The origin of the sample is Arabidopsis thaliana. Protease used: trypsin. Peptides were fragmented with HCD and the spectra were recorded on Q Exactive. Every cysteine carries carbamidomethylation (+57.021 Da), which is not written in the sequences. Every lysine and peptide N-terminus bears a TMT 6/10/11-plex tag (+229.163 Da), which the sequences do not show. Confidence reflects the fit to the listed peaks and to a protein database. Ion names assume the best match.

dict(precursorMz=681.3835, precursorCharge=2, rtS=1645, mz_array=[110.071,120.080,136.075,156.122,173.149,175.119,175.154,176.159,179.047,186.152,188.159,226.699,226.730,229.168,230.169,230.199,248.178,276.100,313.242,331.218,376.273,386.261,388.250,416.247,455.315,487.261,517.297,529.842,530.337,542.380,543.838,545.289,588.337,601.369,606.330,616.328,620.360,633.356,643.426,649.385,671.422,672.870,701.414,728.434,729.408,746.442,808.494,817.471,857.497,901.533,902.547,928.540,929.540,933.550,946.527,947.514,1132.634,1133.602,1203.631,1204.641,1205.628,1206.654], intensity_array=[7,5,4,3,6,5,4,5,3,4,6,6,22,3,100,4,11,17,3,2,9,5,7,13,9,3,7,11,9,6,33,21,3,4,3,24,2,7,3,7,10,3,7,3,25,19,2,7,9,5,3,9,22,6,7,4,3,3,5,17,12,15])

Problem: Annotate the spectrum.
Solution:
y1	179.05
y2	276.10
y3	633.36
y4	746.44
y5	817.47
y6	946.53
b1	416.25
b2	545.29
b3	616.33
b4	729.41
b5(2+)	543.84
y4-H2O	728.43
a1	388.25
a2	517.30
a3	588.34
a4	701.41
precursor-NH3(2+)	672.87
int ALK	542.38
int EALK	671.42
tag ion	230.17

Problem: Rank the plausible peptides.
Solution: {"WEALKPC": "confident"}

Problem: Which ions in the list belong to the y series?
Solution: y1, y2, y3, y4, y5 and y6.

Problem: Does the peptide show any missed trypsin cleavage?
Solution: No site was missed.

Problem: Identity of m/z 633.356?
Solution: m/z 633.356, ion y3, the last 3 residues (KPC), charge 1+.